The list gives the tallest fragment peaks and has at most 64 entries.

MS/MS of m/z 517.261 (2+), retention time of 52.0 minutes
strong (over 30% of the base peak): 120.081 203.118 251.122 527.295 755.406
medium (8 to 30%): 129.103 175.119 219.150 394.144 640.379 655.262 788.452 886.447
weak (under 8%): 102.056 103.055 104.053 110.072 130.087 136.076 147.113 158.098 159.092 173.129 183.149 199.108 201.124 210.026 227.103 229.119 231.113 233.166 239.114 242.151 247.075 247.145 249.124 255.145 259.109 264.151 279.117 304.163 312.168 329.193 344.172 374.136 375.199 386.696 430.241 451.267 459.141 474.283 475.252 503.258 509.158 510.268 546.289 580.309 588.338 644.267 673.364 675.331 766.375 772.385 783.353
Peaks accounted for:
104.053,immonium M
120.081,immonium F
175.119,y1
199.108,int. PT
201.124,int. DL-CO
229.119,int. DL
247.075,int. MD
251.122,a2
255.145,y2-NH3
264.151,y5^2
279.117,b2
312.168,y3-NH3
329.193,y3
394.144,b3
430.241,y4
510.268,y5-NH3
527.295,y5
640.379,y6
755.406,y7
886.447,y8
Putative IDs:
* FMDLPTGPR: 99%
Mods: none
Elemental formula: C46H72N12O13S
Monoisotopic mass: 1032.5063 Da
Intensity explained: 58%
Bond coverage: 7 of 8
Species: Homo sapiens
Measured neutral mass: 1032.507 Da
Stretches of unproven order: G7-P8

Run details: Material from Homo sapiens was analysed. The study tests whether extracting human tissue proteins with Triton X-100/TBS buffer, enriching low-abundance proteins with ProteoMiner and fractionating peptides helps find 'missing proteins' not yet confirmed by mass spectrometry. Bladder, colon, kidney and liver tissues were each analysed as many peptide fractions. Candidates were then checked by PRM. Sample conditions: material: kidney tissue; method: LC-MS/MS, Q Exactive HF. Fragmentation by HCD.